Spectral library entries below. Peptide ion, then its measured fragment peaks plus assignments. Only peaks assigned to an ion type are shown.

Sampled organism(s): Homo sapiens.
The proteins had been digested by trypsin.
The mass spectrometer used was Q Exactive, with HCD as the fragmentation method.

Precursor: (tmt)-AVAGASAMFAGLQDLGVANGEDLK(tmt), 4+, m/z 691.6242
120.081	61	immonium F
143.118	7	internal VA-CO
171.113	6	internal VA
201.124	9	internal DL-CO
219.113	8	internal FA
229.119	10	internal DL
230.171	44	whole tag
242.151	10	internal LQ
244.093	18	internal QD
270.182	6	internal LGV
276.135	11	internal FAG
286.139	8	internal DLG
301.208	14	b1
357.178	11	internal LQD
376.276	100	y1
400.276	15	b2
414.199	12	internal GLQD
471.314	21	b3
489.361	63	y2
528.335	24	b4
571.380	9	a5
599.373	32	b5
604.388	46	y3
668.394	50	b6-H2O
686.404	52	b6
729.447	7	a7
733.433	9	y4
739.432	32	b7-H2O
757.442	79	b7
790.454	26	y5
887.478	7	y6-NH3
888.482	65	b8
904.496	16	y6
958.510	9	y7-NH3
975.534	22	y7
1035.550	8	b9
1106.589	11	b10
1114.601	6	y9-NH3
1131.625	11	y9
1163.605	9	b11
How sure: 0.99

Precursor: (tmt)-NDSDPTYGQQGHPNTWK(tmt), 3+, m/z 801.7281
136.076	18	immonium Y
159.091	2	immonium W
167.093	11	internal GH-CO
186.087	4	internal GQ
195.088	3	internal GH
212.103	9	internal PN
230.170	31	whole tag
313.150	4	internal PNT
314.146	2	internal GQQ
344.212	3	b1
349.150	2	internal YGQ
376.275	33	y1
437.754	3	y5++
459.240	23	b2
497.276	4	y6-H2O++
546.272	4	b3
562.356	20	y2
643.288	5	b4-H2O
653.840	3	y9-H2O++
661.298	88	b4
663.402	15	y3
777.445	17	y4
831.407	4	a6
841.392	23	b6-H2O
856.491	4	y5-H2O
857.470	4	y5-NH3
859.399	20	b6
863.433	3	y13-NH3++
871.941	4	y13++
874.498	100	y5
994.465	5	a7
1011.551	3	y6
1022.467	10	b7
1079.484	13	b8
1207.536	8	b9
1208.546	9	b9 13C
1335.598	9	b10
1392.624	13	b11
How sure: 0.99

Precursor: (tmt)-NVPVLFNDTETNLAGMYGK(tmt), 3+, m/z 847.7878
120.081	26	immonium F
136.076	8	immonium Y
197.129	5	internal VP
200.140	5	internal NL-CO
213.087	8	internal TE-H2O
216.098	9	internal TN
228.135	5	internal NL
230.077	6	internal ND
230.171	46	whole tag
231.098	6	internal TE
262.119	7	internal FN
313.114	10	internal NDT-H2O
316.219	4	a1
329.182	7	internal TNL
331.124	5	internal NDT
344.214	38	b1
376.276	31	y1
377.146	9	internal FND
415.287	28	a2
433.298	70	y2
443.282	100	b2
490.231	5	internal LFND
540.335	12	b3
596.362	64	y3
611.410	15	a4
639.404	90	b4
724.493	11	a5
727.401	21	y4
752.488	96	b5
784.424	71	y5
855.461	48	y6
871.559	5	a6
899.557	38	b6
968.544	9	y7
1013.601	16	b7
1082.582	6	y8
1128.626	22	b8
1229.678	7	b9
1358.719	7	b10
How sure: 0.99